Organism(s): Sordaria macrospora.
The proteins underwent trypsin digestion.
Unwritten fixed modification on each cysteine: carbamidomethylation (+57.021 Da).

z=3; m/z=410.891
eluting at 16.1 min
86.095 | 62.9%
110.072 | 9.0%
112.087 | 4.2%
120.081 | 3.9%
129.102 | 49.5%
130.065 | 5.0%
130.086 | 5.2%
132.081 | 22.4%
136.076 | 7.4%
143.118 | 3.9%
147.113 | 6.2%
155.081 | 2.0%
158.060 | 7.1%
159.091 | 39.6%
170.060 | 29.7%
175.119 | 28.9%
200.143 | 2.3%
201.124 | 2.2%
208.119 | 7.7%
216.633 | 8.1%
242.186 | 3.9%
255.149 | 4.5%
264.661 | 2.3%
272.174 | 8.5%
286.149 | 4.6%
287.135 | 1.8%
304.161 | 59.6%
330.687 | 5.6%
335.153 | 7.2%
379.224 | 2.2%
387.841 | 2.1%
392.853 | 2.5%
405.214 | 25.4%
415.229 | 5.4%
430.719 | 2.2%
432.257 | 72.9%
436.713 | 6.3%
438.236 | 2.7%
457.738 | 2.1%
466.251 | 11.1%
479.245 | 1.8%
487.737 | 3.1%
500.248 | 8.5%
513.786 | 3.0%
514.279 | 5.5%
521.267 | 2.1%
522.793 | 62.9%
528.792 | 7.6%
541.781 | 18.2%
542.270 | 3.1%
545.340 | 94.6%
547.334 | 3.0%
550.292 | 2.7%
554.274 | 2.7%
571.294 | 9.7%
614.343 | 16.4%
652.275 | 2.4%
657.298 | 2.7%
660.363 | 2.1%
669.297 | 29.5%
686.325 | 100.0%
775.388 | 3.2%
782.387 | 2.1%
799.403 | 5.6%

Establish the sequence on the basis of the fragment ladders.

The neutral mass of the precursor (m/z 410.891, 3+) is 1229.651 Da.

Starting from water plus a proton (19.018), the y series reads from the C-terminus:
y1 175.119: +156.101 = R
y2 304.161: +129.042 = E
y3 432.257: +128.096 = K
y4 545.340: +113.083 = L/I
y5 660.363: +115.023 = D
y6 775.388: +115.025 = D
From the final y ion to the whole peptide (MH+): 455.27 = an unread stretch

Reading the b ions from the N-terminus, with a proton (1.007) as the start:
b? 571.294: +570.287 = an unread stretch
b? 686.325: +115.031 = D
b? 799.403: +113.078 = L/I
Mass difference, last b ion to MH+ minus H2O: 413.24 = an unread stretch

The steps fix [455.27 Da]DDLKER, where a mass stands for residues that they leave open. Any L could be I.

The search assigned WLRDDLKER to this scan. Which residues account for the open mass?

455.27: WLR, 455.264 by calculation
Calculated mass 1229.652 Da; observed 1229.651 Da.

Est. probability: 99%
Peak identities:
686.325: b(5)
545.340: y(4)
432.257: y(3)
86.095: Imm-L/I
522.793: y(8)^2+
304.161: y(2)
159.091: Imm-W
669.297: b(5)-NH3
175.119: y(1)
405.214: precursor-NH3^3+
466.251: y(7)^2+
571.294: b(4)
500.248: int. LRDD
272.174: a(2)
216.633: y(3)^2+
208.119: y(3)-NH3^2+
335.153: b(5)-NH3^2+
799.403: b(6)
330.687: y(5)^2+
514.279: y(8)-NH3^2+
415.229: y(3)-NH3
286.149: b(4)^2+
112.087: Imm-R-NH3
242.186: int. LK
775.388: y(6)
513.786: y(8)-H2O^2+
554.274: b(4)-NH3
264.661: y(4)-NH3^2+
660.363: y(5)
457.738: y(7)-NH3^2+
782.387: b(6)-NH3
287.135: y(2)-NH3